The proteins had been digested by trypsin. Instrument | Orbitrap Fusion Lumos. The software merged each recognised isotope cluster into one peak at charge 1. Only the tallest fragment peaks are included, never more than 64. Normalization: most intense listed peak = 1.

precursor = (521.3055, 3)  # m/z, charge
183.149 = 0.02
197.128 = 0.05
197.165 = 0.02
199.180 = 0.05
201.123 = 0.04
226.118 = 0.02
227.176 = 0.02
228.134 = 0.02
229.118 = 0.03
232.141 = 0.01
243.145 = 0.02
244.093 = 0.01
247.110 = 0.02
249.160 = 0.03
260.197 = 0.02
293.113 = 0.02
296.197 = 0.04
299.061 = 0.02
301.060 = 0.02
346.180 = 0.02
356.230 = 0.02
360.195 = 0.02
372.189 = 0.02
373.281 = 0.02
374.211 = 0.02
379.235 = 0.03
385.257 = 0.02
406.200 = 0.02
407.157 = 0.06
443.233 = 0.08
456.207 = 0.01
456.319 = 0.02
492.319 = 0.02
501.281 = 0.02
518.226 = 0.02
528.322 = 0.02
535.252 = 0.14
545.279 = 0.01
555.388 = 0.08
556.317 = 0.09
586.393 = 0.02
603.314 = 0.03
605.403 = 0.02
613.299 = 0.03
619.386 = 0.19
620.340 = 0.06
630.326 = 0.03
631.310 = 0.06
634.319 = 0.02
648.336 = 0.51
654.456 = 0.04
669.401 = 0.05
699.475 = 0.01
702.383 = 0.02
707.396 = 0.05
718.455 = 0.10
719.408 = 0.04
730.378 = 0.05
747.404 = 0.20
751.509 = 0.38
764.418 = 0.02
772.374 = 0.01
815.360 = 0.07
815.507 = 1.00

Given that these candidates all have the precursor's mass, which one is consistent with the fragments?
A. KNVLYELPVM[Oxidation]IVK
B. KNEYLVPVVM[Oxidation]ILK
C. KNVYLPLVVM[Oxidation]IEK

It is B, KNEYLVPVVM[Oxidation]ILK. Counting the matched b and y ions gives 4 for A, 10 for B and 1 for C.

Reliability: almost certain
Annotation: 815.51 [y7], 648.34 [b5], 751.51 [y7-64], 747.40 [b6], 619.39 [y5], 535.25 [b4], 718.46 [y6], 556.32 [internal PVVM[Oxidation]I], 443.23 [internal PVVM[Oxidation]], 555.39 [y5-64], 407.16 [internal NEY], 631.31 [b5-17], 620.34 [a5], 197.13 [internal VP], 199.18 [internal IL-28], 669.40 [internal PVVM[Oxidation]IL], 730.38 [b6-17], 654.46 [y6-64], 296.20 [internal VPV], 719.41 [a6], 630.33 [b5-18], 243.15 [b2], 406.20 [internal EYL], 372.19 [b3], 226.12 [b2-17], 373.28 [y3], 360.20 [internal VM[Oxidation]I], 518.23 [b4-17], 293.11 [internal EY], 260.20 [y2], 456.32 [y4-64], 247.11 [internal VM[Oxidation]], 227.18 [internal IL], 346.18 [internal VVM[Oxidation]], 374.21 [internal M[Oxidation]IL], 244.09 [internal NE]